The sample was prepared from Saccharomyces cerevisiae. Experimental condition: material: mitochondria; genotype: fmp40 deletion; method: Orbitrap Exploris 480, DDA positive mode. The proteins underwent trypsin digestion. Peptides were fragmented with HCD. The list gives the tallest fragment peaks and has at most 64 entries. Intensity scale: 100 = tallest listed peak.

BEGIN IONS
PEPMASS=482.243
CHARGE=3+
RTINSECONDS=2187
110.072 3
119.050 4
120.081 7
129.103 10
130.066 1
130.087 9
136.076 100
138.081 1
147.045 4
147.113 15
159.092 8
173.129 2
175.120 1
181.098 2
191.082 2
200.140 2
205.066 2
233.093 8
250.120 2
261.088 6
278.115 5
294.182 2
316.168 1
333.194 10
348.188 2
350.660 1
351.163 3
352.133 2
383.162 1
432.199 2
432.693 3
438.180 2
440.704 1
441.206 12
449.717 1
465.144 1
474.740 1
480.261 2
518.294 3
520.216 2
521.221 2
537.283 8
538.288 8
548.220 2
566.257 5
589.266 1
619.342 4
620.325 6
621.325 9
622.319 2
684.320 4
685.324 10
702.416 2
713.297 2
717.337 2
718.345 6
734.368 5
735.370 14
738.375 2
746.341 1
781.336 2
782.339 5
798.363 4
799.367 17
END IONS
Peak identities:
Imm-H	110.072
y1-H2O+	129.103
y1-NH3+	130.087
y1+	147.113
y4+	348.188
y6+	518.294
b5+	566.257
y7+	619.342
b6+	713.297
Proposed peptides:
#1 HDVVDM(ox)ITGIGGSK (90%)
Mods: oxidation on M6; Formula: C60H101N17O22S; Backbone bonds with an ion: 6 of 13; Protein match: Glycine dehydrogenase (decarboxylating), mitochondrial (GCV2, P49095); Protein's organism: Saccharomyces cerevisiae; Neutral mass: 1443.707 Da